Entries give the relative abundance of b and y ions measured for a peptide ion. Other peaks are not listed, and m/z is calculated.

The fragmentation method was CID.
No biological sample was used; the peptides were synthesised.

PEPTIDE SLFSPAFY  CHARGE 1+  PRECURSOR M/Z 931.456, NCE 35
329.150 13 [y2]
400.187 1 [y3]
435.224 3 [b4]
497.239 100 [y4]
532.277 4 [b5]
584.271 31 [y5]
603.314 21 [b6]
731.340 14 [y6]
750.382 93 [b7]

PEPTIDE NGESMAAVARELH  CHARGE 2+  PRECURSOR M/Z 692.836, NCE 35
269.161 9 [y2]
301.114 6 [b3]
388.146 3 [b4]
398.203 17 [y3]
433.746 1 [y8++]
494.237 2 [b10++]
499.266 3 [y9++]
519.187 2 [b5]
542.782 26 [y10++]
554.305 17 [y4]
558.759 7 [b11++]
590.224 3 [b6]
607.303 10 [y11++]
615.301 5 [b12++]
625.342 52 [y5]
635.814 24 [y12++]
661.261 14 [b7]
724.410 34 [y6]
760.329 3 [b8]
795.447 46 [y7]
831.367 3 [b9]
866.484 36 [y8]
987.468 36 [b10]
997.525 12 [y9]
1084.557 22 [y10]
1116.510 27 [b11]
1213.599 7 [y11]
1229.594 100 [b12]

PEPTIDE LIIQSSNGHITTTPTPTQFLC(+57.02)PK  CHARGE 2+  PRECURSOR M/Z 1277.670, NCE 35
404.196 4 [y3]
468.318 3 [b4]
517.280 4 [y4]
555.350 1 [b5]
642.382 2 [b6]
664.349 6 [y5]
695.855 2 [y12++]
792.407 5 [y6]
802.921 1 [y14++]
813.446 4 [b8]
893.455 2 [y7]
899.961 3 [y16++]
946.000 1 [b18++]
950.505 39 [b9]
956.983 3 [y17++]
990.508 44 [y8]
1000.499 3 [y18++]
1019.534 4 [b19++]
1044.015 11 [y19++]
1063.589 59 [b10]
1076.076 2 [b20++]
1091.555 6 [y9]
1108.044 6 [y20++]
1156.091 6 [b21++]
1164.637 43 [b11]
1188.608 100 [y10]
1204.618 5 [b22++]
1221.128 5 [y22++]
1265.685 8 [b12]
1289.656 23 [y11]
1366.733 26 [b13]
1390.703 28 [y12]
1491.751 87 [y13]
1564.833 19 [b15]
1604.835 29 [y14]
1741.894 9 [y15]
1762.933 2 [b17]
1798.916 10 [y16]
1890.992 5 [b18]
1912.959 3 [y17]

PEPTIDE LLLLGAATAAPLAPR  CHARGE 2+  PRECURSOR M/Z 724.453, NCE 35
227.175 2 [b2]
272.172 10 [y2]
340.259 4 [b3]
343.209 4 [y3]
453.344 2 [b4]
510.365 2 [b5]
553.346 100 [y5]
554.827 14 [y12++]
581.402 8 [b6]
611.369 5 [y13++]
624.383 59 [y6]
652.439 14 [b7]
667.911 1 [y14++]
695.420 27 [y7]
753.487 10 [b8]
796.468 24 [y8]
824.524 29 [b9]
867.505 17 [y9]
895.561 64 [b10]
938.542 5 [y10]
995.563 18 [y11]
1105.698 4 [b12]
1108.647 3 [y12]
1176.735 11 [b13]

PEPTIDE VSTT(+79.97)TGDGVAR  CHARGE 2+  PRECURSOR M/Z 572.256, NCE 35
175.119 3 [y1]
187.108 4 [b2]
246.156 12 [y2]
259.140 2 [y5++]
338.175 1 [y7++]
345.224 4 [y3]
402.246 28 [y4]
428.682 1 [y8++]
469.169 6 [b4]
479.206 50 [y9++]
517.273 7 [y5]
522.721 100 [y10++]
627.239 5 [b6]
675.342 18 [y7]
742.266 6 [b7]
799.287 2 [b8]
856.356 4 [y8]
898.355 3 [b9]
957.404 7 [y9]
969.392 2 [b10]
1044.436 3 [y10]

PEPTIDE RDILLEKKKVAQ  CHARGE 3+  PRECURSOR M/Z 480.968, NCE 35
147.076 7 [y1]
218.114 2 [y2]
272.135 3 [b2]
287.190 2 [y5++]
317.182 5 [y3]
351.237 36 [y6++]
370.719 1 [b6++]
385.219 8 [b3]
415.758 4 [y7++]
445.277 14 [y4]
472.300 28 [y8++]
498.303 25 [b4]
498.814 10 [b8++]
528.842 2 [y9++]
562.861 9 [b9++]
573.372 27 [y5]
585.384 10 [y10++]
611.388 22 [b5]
612.395 25 [b10++]
642.898 3 [y11++]
647.914 100 [b11++]
701.467 8 [y6]
740.430 40 [b6]
830.509 3 [y7]
868.525 8 [b7]

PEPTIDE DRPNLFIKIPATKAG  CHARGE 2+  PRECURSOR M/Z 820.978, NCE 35
272.135 2 [b2]
275.171 3 [y3]
369.188 1 [b3]
376.219 4 [y4]
447.256 3 [y5]
449.790 26 [y9++]
483.231 3 [b4]
492.785 2 [b8++]
523.324 3 [y10++]
544.309 55 [y6]
549.327 2 [b9++]
579.866 2 [y11++]
596.315 6 [b5]
597.853 6 [b10++]
633.372 15 [b11++]
657.393 13 [y7]
683.896 8 [b12++]
685.414 2 [y13++]
743.383 8 [b6]
747.943 65 [b13++]
763.464 84 [y14++]
783.462 72 [b14++]
785.488 13 [y8]
856.468 20 [b7]
898.572 3 [y9]
984.562 28 [b8]
1045.641 3 [y10]
1097.647 100 [b9]
1194.699 3 [b10]
1265.736 10 [b11]
1366.784 6 [b12]
1369.820 8 [y13]

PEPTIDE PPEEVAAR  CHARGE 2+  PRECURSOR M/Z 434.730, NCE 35
175.119 4 [y1]
195.113 2 [b2]
246.156 2 [y2]
317.193 5 [y3]
324.155 3 [b3]
386.203 100 [y7++]
416.262 8 [y4]
453.198 3 [b4]
545.304 14 [y5]
552.266 2 [b5]
623.304 1 [b6]
674.347 14 [y6]
694.341 3 [b7]
771.400 31 [y7]

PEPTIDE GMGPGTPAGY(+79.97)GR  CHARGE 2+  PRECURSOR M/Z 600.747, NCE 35
232.140 2 [y2]
246.091 1 [b3]
400.165 4 [b5]
401.168 2 [y7++]
475.170 1 [y3]
478.205 38 [y9++]
501.213 18 [b6]
506.716 57 [y10++]
532.192 7 [y4]
572.236 100 [y11++]
669.302 2 [b8]
700.281 86 [y6]
801.329 6 [y7]
858.351 2 [y8]
955.403 2 [y9]
969.354 1 [b10]
1012.425 2 [y10]

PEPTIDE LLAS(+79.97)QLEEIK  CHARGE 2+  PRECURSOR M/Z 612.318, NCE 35
227.175 48 [b2]
260.197 35 [y2]
298.213 13 [b3]
316.187 4 [y5++]
380.216 2 [y6++]
389.239 36 [y3]
463.715 5 [y7++]
465.211 11 [b4]
499.234 16 [y8++]
518.282 89 [y4]
555.776 64 [y9++]
593.269 19 [b5]
631.366 27 [y5]
706.354 11 [b6]
759.425 15 [y6]
835.396 18 [b7]
926.423 29 [y7]
964.439 19 [b8]
997.460 100 [y8]
1077.523 21 [b9]
1110.544 4 [y9]

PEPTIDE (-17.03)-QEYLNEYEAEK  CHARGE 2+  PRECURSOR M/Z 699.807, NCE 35
276.155 5 [y2]
347.193 12 [y3]
404.145 28 [b3]
441.696 5 [y7++]
476.235 21 [y4]
498.238 5 [y8++]
517.229 40 [b4]
579.769 40 [y9++]
631.272 18 [b5]
639.298 67 [y5]
644.291 2 [y10++]
760.315 61 [b6]
768.341 46 [y6]
882.384 100 [y7]
923.378 14 [b7]
995.468 16 [y8]
1052.421 12 [b8]
1123.458 7 [b9]
1252.500 15 [b10]

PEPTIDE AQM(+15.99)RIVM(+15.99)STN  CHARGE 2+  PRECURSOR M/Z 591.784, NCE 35
200.103 3 [b2]
234.108 5 [y2]
321.140 14 [y3]
431.717 16 [b7++]
468.176 28 [y4]
475.233 8 [b8++]
492.236 2 [y8++]
503.239 19 [b4]
525.757 100 [b9++]
556.265 7 [y9++]
567.244 16 [y5]
616.324 18 [b5]
680.328 3 [y6]
715.392 59 [b6]
836.429 4 [y7]
862.427 51 [b7]
949.459 15 [b8]
983.465 9 [y8]
1050.507 17 [b9]

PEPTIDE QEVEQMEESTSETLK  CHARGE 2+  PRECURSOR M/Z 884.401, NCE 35
258.108 5 [b2]
260.197 2 [y2]
357.177 16 [b3]
361.245 14 [y3]
486.219 8 [b4]
490.287 10 [y4]
577.319 29 [y5]
614.278 5 [b5]
641.795 9 [y11++]
678.367 26 [y6]
706.316 8 [y12++]
745.319 11 [b6]
755.851 7 [y13++]
765.399 74 [y7]
820.372 6 [y14++]
874.361 6 [b7]
894.441 60 [y8]
1003.404 12 [b8]
1023.484 100 [y9]
1090.436 6 [b9]
1154.525 87 [y10]
1191.483 4 [b10]
1278.515 3 [b11]
1282.583 45 [y11]
1407.558 4 [b12]
1411.626 41 [y12]
1508.606 3 [b13]
1510.694 28 [y13]
1621.690 3 [b14]

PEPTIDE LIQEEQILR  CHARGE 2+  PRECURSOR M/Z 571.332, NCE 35
175.119 7 [y1]
227.175 16 [b2]
288.203 18 [y2]
355.234 13 [b3]
401.287 13 [y3]
458.248 100 [y7++]
484.277 8 [b4]
514.790 9 [y8++]
529.346 14 [y4]
613.319 7 [b5]
658.388 17 [y5]
741.378 7 [b6]
787.431 42 [y6]
854.462 12 [b7]
915.489 72 [y7]
967.546 15 [b8]